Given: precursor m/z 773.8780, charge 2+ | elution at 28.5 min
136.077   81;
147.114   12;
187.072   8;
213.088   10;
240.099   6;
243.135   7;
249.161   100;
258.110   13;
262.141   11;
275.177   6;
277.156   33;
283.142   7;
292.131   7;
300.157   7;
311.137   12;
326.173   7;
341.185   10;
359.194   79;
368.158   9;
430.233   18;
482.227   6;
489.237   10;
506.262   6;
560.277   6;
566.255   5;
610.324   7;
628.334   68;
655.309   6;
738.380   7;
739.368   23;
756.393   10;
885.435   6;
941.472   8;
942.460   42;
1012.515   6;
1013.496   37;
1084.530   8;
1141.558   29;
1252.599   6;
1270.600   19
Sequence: YLEGAAGQ(+0.98)QPTAPDK
Estimated confidence: very high, 99%
Mods: deamidation on Q8 | Molecular formula: C67H103N17O25 | Precursor error: +6.7 ppm | Matched intensity: 87% | Bond coverage: 12 of 14 | Organism: Homo sapiens | Neutral mass: 1545.741 Da | Residues whose order the peaks leave open: Y1-L2, P10-T11
Peak labels:
ion	m/z
a2	249.161
imm(Y)	136.077
y3	359.194
y6	628.334
y9	942.460
y10	1013.496
b2	277.156
y12	1141.558
y7-17	739.368
y13	1270.600
y4	430.233
Q(+0.98)Q internal	258.110
y1	147.114
y2	262.141
y3-18	341.185
y7	756.393
PD internal	213.088
EG internal	187.072
y11	1084.530
y7-18	738.380
LE internal	243.135
LEG internal	300.157
y6-18	610.324
y8	885.435
y13-18	1252.599
PTAPD internal	482.227

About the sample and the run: The sample was prepared from Homo sapiens. Proteolysis: trypsin. Fragmentation | HCD.